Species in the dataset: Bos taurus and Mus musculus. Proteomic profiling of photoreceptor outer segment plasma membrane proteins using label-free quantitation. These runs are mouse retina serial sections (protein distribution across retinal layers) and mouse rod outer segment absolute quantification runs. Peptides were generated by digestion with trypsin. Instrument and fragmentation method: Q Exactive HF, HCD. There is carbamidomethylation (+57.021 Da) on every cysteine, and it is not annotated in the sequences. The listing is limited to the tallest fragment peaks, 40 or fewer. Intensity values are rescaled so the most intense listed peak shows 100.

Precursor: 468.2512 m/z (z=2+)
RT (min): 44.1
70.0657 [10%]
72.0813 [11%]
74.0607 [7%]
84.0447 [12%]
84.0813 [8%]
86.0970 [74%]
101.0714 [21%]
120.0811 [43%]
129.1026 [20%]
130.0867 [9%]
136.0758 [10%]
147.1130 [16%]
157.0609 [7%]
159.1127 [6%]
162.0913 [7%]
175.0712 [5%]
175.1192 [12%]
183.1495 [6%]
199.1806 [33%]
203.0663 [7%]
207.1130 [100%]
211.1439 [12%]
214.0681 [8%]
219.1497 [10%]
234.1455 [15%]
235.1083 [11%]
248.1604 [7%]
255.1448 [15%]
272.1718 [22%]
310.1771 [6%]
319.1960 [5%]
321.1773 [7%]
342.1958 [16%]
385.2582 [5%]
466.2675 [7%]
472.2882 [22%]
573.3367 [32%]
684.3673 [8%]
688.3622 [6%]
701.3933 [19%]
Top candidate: SFQTSLPR
Posterior probability: 0.99
Other possibilities: -
PTMs: none | Chemical formula: C41H66N12O13 | Theoretical neutral mass: 934.4872 Da | Mass error: +0.7 ppm | Measured neutral mass: 934.488 Da | Residues the ladder does not order: S1-F2
Annotation:
- Imm-P, 70.07
- Imm-T, 74.06
- Imm-Q-NH3, 84.04
- Imm-L/I, 86.10
- Imm-Q, 101.07
- Imm-F, 120.08
- y1, 175.12
- internal LP-CO, 183.15
- a2, 207.11
- internal LP, 211.14
- b2, 235.11
- y2-NH3, 255.14
- y2, 272.17
- y6-H2O(2+), 342.20
- y3, 385.26
- y4, 472.29
- y5, 573.34
- y6-NH3, 684.37
- y6, 701.39